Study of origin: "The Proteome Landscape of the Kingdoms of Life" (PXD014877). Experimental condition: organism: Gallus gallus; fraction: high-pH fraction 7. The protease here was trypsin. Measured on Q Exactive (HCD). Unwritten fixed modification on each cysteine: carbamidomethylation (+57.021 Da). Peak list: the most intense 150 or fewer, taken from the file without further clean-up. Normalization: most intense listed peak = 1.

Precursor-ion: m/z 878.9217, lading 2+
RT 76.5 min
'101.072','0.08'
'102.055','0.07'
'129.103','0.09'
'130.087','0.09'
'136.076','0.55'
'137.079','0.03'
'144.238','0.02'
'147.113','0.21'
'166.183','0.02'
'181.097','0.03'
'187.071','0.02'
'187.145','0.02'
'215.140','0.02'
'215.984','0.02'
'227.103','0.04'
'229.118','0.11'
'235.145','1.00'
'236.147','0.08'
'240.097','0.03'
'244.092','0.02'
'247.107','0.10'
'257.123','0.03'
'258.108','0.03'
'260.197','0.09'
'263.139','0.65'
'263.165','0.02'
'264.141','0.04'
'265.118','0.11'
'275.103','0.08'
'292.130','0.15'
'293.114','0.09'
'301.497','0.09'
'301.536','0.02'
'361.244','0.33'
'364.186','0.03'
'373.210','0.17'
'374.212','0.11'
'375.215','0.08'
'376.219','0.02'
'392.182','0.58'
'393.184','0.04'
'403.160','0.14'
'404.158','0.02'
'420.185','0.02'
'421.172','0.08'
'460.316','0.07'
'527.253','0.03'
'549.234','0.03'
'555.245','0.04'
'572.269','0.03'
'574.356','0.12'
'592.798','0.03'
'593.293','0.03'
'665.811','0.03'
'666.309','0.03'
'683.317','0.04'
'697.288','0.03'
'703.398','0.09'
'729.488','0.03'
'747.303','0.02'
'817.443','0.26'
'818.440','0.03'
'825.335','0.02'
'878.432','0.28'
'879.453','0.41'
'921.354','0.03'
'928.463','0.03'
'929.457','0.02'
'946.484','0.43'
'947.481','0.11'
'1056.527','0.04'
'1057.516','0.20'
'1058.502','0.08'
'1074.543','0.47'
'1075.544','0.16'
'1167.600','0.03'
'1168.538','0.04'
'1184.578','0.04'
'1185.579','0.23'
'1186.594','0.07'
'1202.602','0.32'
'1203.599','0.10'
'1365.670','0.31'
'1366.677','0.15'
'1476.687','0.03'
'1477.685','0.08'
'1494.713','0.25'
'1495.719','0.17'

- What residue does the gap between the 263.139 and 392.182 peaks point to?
  The residue mass of glutamate (E) is 129.043, which matches the gap of 129.043.

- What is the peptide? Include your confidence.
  {"YVEYQQENENVTLK": "near certain, 99%"}

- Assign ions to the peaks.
  235.145 a2
263.139 b2
392.182 b3
136.076 imm. Y
1074.543 y9
946.484 y8
361.244 y3
1202.602 y10
1365.670 y11
817.443 y7
1494.713 y12
1185.579 y10-NH3
147.113 y1
1057.516 y9-NH3
1495.719 y12 isotope
1075.544 y9 isotope
1366.677 y11 isotope
292.130 int(YQ)
403.160 int(EYQ-H2O)
574.356 y5
947.481 y8 isotope
265.118 int(EY-CO)
229.118 int(VE)
1203.599 y10 isotope
130.087 y1-NH3
293.114 int(EY)
703.398 y6
129.103 y1-H2O
260.197 y2
101.072 imm. Q
236.147 a2 isotope
275.103 int(EY-H2O)
421.172 int(EYQ)
1477.685 y12-NH3
460.316 y4
102.055 imm. E
1056.527 y9-H2O
393.184 b3 isotope
555.245 b4
264.141 b2 isotope
1476.687 y12-H2O
593.293 y10-NH3^2+
258.108 int(QE)
818.440 y7 isotope
240.097 int(QE-H2O)
592.798 y10-H2O^2+
257.123 int(QQ)
364.186 a3
549.234 int(EYQQ)
137.079 imm. Y isotope
527.253 a4
420.185 int(YQQ)
244.092 int(EN)
215.140 int(TL)
187.145 int(TL-CO)

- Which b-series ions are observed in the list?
  b2, b3 and b4.